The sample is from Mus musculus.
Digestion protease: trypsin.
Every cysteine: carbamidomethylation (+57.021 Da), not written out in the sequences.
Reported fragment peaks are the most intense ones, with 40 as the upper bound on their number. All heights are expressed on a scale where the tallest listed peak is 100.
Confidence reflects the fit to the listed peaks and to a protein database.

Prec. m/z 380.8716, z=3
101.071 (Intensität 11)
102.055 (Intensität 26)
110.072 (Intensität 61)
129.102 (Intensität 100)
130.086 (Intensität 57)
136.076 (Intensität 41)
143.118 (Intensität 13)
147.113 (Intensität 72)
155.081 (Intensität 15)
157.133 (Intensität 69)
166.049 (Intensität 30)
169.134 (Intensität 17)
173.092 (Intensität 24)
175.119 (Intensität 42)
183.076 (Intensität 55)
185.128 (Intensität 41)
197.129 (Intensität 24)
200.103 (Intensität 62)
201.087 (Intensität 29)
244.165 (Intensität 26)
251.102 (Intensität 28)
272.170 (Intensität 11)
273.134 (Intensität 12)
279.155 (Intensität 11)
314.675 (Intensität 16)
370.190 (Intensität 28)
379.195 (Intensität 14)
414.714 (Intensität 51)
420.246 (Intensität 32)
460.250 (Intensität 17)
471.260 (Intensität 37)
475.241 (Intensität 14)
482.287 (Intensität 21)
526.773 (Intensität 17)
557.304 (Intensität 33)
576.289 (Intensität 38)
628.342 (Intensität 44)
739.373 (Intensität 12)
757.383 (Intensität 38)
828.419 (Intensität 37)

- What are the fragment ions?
  147.11	y1
420.25	y4
557.30	y5
279.16	y5^2+
628.34	y6
314.68	y6^2+
757.38	y7
379.20	y7^2+
828.42	y8
414.71	y8^2+
471.26	y9^2+
200.10	b2
129.10	y1-18
130.09	y1-17
739.37	y7-18
370.19	y7-18^2+
526.77	y10-17^2+
183.08	b2-17
157.13	int(LA-28)
173.09	int(AE-28)
185.13	int(LA)
201.09	int(AE)
101.07	immonium Q
102.06	immonium E
110.07	immonium H

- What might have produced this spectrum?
  AQLAEAHSSVK (confidence 99%)

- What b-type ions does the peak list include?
  b2.

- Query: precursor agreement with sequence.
  The calculated m/z is 380.8718, so the error is -0.5 ppm.

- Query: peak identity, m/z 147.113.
  m/z 147.113: y1, the last residue (K), charge 1+.

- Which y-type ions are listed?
  y1, y4, y5, y6, y7, y8 and y9.